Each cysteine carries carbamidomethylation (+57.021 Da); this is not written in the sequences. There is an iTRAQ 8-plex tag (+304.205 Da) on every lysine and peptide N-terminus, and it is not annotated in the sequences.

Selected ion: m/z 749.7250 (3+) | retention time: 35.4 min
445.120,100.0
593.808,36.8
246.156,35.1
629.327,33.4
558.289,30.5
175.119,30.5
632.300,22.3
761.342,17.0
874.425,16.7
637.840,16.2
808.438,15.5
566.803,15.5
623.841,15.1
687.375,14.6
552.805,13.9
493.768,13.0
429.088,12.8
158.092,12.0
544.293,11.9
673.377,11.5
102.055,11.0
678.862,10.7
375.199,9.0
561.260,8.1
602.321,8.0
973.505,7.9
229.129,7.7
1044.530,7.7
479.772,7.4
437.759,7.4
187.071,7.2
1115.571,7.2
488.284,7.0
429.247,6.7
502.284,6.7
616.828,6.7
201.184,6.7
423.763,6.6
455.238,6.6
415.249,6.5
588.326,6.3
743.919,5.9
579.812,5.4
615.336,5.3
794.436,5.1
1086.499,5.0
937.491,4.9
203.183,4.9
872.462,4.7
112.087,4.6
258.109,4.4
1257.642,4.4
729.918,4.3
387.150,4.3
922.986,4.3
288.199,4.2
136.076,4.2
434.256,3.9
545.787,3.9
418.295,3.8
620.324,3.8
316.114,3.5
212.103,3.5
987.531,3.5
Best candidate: RRQEEEAAVLEAGEEAR
Match probability: 0.99
Monoisotopic mass: 2246.1558 Da
Explained intensity: 61%
Bond coverage: 13 of 16
Residues whose order the peaks leave open: R1-E4
Fragment ions: [(593.808, "b7-NH3(2+)"), (246.156, "y2"), (629.327, "b8-NH3(2+)"), (558.289, "y11(2+)"), (175.119, "y1"), (632.300, "y6"), (761.342, "y7"), (874.425, "y8"), (637.840, "b8(2+)"), (808.438, "b11(2+)"), (566.803, "b6(2+)"), (687.375, "b9(2+)"), (493.768, "b5-NH3(2+)"), (158.092, "y1-NH3"), (102.055, "imm E"), (678.862, "b9-NH3(2+)"), (375.199, "y3"), (561.260, "y5"), (602.321, "b7(2+)"), (973.505, "y9"), (229.129, "y2-NH3"), (1044.530, "y10"), (437.759, "b4(2+)"), (187.071, "int GE"), (1115.571, "y11"), (429.247, "b4-NH3(2+)"), (502.284, "b5(2+)"), (743.919, "b10(2+)"), (872.462, "b13(2+)"), (112.087, "imm R-NH3"), (258.109, "int QE"), (1257.642, "b8-NH3"), (387.150, "int QEE"), (316.114, "int GEE")]

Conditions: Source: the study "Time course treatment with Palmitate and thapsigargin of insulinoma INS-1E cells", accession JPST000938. organism=Rattus rattus. Sample conditions: material: INS-1E insulinoma cells; strain: INS-1E. The digestion used trypsin. Which instrument and fragmentation? LTQ Orbitrap Velos and HCD.